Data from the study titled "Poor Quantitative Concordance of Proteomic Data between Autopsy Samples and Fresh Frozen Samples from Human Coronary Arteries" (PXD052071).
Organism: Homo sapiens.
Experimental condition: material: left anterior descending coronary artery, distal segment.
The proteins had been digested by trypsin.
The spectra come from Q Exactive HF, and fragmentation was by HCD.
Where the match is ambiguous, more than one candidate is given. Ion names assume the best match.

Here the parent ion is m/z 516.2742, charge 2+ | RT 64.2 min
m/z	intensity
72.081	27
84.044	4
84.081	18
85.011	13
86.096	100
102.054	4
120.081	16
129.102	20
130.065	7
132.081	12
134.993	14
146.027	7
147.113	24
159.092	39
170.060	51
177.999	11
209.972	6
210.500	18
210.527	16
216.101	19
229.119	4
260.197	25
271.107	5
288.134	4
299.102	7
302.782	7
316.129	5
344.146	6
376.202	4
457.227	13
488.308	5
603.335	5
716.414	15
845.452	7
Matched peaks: 147.113 = y1 +K; 260.197 = y2 +I; 488.308 = y4 +LD; 603.335 = y5 +D; 716.414 = y6 +L; 316.129 = b2 +WE; 129.102 = y1-H2O; 288.134 = a2; 229.119 = internal LD; 344.146 = internal DLD; 457.227 = internal LDLD; 84.044 = immonium E-H2O; 84.081 = immonium K-NH3; 86.096 = immonium L/I; 102.054 = immonium E; 159.092 = immonium W
Best match: WELDLDIK, probability 0.99
Mods: none; Elemental formula: C48H74N10O15; Calculated monoisotopic mass: 1030.5335 Da; Mass error: +0.3 ppm; Intensity explained: 54%; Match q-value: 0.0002; Protein: Vitamin K-dependent protein C (PROC, P04070); Taxon: Homo sapiens